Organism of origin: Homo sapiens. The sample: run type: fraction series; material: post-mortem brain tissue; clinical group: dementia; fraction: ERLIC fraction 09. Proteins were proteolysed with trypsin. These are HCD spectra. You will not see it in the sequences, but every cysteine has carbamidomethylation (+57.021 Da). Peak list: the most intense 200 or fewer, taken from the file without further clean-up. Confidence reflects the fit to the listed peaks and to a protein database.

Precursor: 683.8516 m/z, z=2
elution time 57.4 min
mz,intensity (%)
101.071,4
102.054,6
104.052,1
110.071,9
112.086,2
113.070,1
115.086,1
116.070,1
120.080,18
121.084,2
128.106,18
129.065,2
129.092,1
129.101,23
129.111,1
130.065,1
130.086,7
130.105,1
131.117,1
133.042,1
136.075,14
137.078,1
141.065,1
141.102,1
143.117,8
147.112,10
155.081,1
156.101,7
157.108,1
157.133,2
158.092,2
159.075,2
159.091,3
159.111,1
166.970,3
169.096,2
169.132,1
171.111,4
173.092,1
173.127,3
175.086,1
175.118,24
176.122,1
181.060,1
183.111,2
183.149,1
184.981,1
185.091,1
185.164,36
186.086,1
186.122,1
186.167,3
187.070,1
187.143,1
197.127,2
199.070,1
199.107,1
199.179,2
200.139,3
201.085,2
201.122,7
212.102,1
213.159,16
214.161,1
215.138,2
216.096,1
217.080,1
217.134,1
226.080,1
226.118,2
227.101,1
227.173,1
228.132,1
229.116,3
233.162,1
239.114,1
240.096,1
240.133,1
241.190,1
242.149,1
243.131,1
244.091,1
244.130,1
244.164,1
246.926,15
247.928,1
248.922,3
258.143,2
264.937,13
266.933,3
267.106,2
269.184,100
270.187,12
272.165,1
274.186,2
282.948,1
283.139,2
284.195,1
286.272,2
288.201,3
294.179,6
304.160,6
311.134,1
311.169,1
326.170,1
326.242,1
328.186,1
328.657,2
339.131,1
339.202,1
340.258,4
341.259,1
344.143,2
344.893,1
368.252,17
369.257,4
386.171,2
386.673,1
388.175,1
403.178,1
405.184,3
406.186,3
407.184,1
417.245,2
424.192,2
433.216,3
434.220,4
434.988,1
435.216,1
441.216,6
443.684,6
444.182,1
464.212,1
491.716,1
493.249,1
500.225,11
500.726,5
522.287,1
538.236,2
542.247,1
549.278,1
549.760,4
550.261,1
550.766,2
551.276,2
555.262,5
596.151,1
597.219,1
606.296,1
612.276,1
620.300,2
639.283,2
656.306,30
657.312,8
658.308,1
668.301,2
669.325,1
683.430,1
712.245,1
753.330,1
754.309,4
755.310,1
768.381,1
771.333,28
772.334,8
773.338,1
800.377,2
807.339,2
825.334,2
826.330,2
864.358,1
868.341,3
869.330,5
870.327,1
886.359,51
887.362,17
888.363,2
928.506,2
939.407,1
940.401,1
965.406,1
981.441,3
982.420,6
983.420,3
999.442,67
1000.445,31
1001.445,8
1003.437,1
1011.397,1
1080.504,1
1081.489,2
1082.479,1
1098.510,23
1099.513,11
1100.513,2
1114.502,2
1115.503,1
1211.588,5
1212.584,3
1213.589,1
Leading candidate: (+42.01)-ILVLDDTNHER
Estimated probability: 0.99
PTMs: acetylation on the N-terminus
Elemental formula: C58H95N17O21
Calculated monoisotopic mass: 1365.6888 Da
Intensity explained: 71%
Bonds covered: 10 of 10
Measured neutral mass: 1365.689 Da
Order not fixed by the main ion series: none
Annotation: b2 (269.184) | y8 (999.442) | y7 (886.359) | internal LV-28 (185.164) | y8+i (1000.445) | y5 (656.306) | y6 (771.333) | y1 (175.118) | y9 (1098.510) | a1 (128.106) | b3 (368.252) | y7+i (887.362) | internal LV (213.159) | b2+i (270.187) | y9+i (1099.513) | y8(2+) (500.225) | H immonium (110.071) | y5+i (657.312) | y6+i (772.334) | y8+2i (1001.445) | b1 (156.101) | internal LD-28 (201.122) | y3 (441.216) | y2 (304.160) | y8-17 (982.420) | E immonium (102.054) | y7(2+) (443.684) | y4 (555.262) | y8(2+)+i (500.726) | y7-17 (869.330) | y10 (1211.588) | a3 (340.258) | y6-17 (754.309) | b3+i (369.257) | y9(2+) (549.760) | y8-17+i (983.420) | internal LV-28+i (186.167) | internal LD (229.116) | y10+i (1212.584) | y7-18 (868.341) | y7+2i (888.363) | y9-17 (1081.489) | y6(2+) (386.171) | internal LDD (344.143) | y5-17 (639.283) | y9+2i (1100.513) | y1-17 (158.092) | y5(2+) (328.657) | y4-17 (538.236) | internal HE (267.106) | R-17 immonium (112.086) | y3-17 (424.192) | y9-18 (1080.504) | R immonium (129.111) | y7-17+i (870.327) | internal DT-18 (199.070) | internal LV+i (214.161) | y9(2+)+i (550.261) | y6+2i (773.338) | y8-17(2+) (491.716) | internal TN (216.096) | y10+2i (1213.589) | internal DT (217.080) | internal VLD (328.186) | y10(2+) (606.296) | y7(2+)+i (444.182) | a2 (241.190) | y1+i (176.122) | y6-18 (753.330) | internal LVL (326.242) | y1-18 (157.108) | y6-17+i (755.310) | y6(2+)+i (386.673) | internal HE-28 (239.114) | a3+i (341.259)